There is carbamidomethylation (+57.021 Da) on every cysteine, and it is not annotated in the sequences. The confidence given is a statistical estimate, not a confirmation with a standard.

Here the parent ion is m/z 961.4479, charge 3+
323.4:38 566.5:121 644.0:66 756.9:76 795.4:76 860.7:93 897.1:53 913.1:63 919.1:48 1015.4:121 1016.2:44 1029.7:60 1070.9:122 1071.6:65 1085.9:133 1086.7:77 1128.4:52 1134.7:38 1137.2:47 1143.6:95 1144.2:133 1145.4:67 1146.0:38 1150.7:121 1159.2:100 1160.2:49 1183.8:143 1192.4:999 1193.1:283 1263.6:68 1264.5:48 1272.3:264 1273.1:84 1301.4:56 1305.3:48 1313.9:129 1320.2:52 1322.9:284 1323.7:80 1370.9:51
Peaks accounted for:
566.5 y5
644.0 b11(2+)
795.4 y22(3+)
897.1 b17-H2O(2+)
1015.4 y19(2+)
1085.9 b20(2+)
1134.7 y21-H2O(2+)
1143.6 y21(2+)
1159.2 b21(2+)
1192.4 y22(2+)
1272.3 y23(2+)
1313.9 y12
1320.2 b24(2+)
1322.9 y24(2+)
1370.9 y13
Best candidate: THTCPPCPAPELLGGPSVFLFPPKPK with a calcium ion in place of two protons (+37.947 Da) (unlocalised)
Confidence: 0.40

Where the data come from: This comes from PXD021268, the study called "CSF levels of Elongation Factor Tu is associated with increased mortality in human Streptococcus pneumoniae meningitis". The sample derives from Homo sapiens. Recorded for this sample: material: cerebrospinal fluid; clinical group: pneumococcal meningitis; time: hospital admission, before antibiotics. Digestion of the proteins employed trypsin. Acquisition details: instrument LTQ Orbitrap, fragmentation CID. Fragment masses are of low resolution, good to about 0.5 m/z.